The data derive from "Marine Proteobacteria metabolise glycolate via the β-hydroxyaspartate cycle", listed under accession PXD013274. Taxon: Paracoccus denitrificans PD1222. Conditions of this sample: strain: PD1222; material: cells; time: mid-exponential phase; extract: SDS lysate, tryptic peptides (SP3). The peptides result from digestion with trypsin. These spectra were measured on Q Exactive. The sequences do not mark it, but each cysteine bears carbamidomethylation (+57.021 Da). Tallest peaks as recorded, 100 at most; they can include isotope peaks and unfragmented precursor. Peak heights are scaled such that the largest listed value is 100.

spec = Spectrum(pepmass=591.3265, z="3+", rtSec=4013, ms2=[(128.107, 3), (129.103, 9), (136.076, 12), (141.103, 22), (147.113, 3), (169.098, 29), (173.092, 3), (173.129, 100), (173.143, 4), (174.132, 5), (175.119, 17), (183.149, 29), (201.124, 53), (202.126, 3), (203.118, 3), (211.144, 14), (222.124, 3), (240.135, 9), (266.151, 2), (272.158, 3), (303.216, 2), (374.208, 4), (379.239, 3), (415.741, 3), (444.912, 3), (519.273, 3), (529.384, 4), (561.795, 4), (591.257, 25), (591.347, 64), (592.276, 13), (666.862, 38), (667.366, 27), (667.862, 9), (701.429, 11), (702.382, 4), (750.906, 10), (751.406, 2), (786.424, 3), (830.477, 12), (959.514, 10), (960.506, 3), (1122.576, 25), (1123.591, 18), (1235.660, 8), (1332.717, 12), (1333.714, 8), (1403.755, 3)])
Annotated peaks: 136.08 -> Y immonium, 141.10 -> AP-CO internal, 169.10 -> AP internal, 173.13 -> a2, 174.13 -> a2 isotope, 175.12 -> y1, 183.15 -> PI-CO internal, 201.12 -> b2, 202.13 -> b2 isotope, 211.14 -> PI internal, 240.14 -> APA internal, 266.15 -> PAP internal, 272.16 -> b3, 303.22 -> y2, 374.21 -> PIY internal, 415.74 -> y7++, 529.38 -> y4, 561.80 -> y9++, 666.86 -> y11++, 667.37 -> y11++ isotope, 667.86 -> y11++ 2nd isotope, 701.43 -> y6, 702.38 -> y12++, 750.91 -> y13++, 751.41 -> y13++ isotope, 786.42 -> y14++, 830.48 -> y7, 959.51 -> y8, 1122.58 -> y9, 1235.66 -> y10, 1332.72 -> y11, 1333.71 -> y11 isotope, 1403.76 -> y12
Best candidate: SIAPAPIYEEGDLIKR (99%)
Modifications: none
Elemental formula: C80H130N20O25
From protein: Ribonuclease E (rne, A1B6A5)
Species: Paracoccus denitrificans